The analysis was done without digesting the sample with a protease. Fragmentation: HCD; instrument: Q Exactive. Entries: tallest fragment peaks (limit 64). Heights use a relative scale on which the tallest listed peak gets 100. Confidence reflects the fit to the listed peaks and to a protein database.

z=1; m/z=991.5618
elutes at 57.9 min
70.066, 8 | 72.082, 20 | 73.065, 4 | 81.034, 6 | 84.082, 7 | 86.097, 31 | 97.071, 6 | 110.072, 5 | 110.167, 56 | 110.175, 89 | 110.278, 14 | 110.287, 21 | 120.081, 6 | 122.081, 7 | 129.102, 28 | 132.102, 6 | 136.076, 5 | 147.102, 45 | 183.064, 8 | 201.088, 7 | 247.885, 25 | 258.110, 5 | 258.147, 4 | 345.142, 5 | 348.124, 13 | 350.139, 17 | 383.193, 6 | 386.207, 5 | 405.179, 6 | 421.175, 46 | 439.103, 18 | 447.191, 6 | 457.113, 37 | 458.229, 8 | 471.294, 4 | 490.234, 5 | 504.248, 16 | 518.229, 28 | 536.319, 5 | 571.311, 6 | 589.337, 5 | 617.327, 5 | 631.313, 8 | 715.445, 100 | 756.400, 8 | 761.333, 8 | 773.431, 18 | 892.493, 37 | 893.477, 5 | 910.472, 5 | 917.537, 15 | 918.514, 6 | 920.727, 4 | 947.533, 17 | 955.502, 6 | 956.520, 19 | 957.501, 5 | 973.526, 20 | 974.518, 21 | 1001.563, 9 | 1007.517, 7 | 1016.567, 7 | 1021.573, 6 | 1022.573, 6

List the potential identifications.
FEGAVIRTV
Match confidence: confident

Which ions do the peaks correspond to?
72.082 = imm V | 86.097 = imm L/I | 120.081 = imm F | 258.110 = internal EGA | 405.179 = b4 | 471.294 = y4-NH3 | 504.248 = b5 | 589.337 = a6 | 617.327 = b6 | 715.445 = y7 | 756.400 = b7-NH3 | 773.431 = b7 | 974.518 = parent-NH3

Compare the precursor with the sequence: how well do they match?
Error in ppm: +4.7 (calculated m/z 991.5571).

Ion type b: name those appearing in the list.
b4, b5, b6 and b7.

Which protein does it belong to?
Ribosome biogenesis protein BMS1 homolog (BMS1, Q14692), residues 1056 to 1064.